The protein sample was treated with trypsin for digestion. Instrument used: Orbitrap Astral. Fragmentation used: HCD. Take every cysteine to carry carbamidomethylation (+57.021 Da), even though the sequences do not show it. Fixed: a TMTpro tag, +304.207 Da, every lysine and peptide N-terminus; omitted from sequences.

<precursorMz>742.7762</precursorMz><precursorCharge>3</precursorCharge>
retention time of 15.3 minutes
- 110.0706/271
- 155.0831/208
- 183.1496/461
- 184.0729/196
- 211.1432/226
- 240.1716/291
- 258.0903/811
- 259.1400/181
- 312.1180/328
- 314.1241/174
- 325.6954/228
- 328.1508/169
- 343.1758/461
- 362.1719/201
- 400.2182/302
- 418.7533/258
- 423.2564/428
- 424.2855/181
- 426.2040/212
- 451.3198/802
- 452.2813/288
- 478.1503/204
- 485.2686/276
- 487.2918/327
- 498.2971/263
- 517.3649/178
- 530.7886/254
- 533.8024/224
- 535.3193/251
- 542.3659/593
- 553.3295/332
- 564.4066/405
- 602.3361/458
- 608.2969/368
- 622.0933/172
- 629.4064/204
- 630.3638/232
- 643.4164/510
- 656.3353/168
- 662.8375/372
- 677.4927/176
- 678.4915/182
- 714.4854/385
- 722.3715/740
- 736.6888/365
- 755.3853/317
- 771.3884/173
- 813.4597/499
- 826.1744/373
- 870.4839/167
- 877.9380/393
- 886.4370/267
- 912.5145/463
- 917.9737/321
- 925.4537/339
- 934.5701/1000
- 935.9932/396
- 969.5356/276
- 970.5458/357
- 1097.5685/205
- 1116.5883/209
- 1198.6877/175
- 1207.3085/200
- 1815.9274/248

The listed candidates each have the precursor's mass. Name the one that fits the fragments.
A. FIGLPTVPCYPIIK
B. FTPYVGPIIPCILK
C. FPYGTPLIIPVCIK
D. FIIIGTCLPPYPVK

Answer: B (FTPYVGPIIPCILK). b and y ion matches: 4 for A, 9 for B, 4 for C and 2 for D.

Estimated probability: 99%
Assigned peaks:
451.3198: y(1)
564.4066: y(2)
677.4927: y(3)
934.5701: y(5)
629.4064: y(8)(2+)
452.2813: b(1)
553.3295: b(2)
912.5145: b(5)
969.5356: b(6)
535.3193: b(2)-H2O
424.2855: a(1)
362.1719: internal-TPY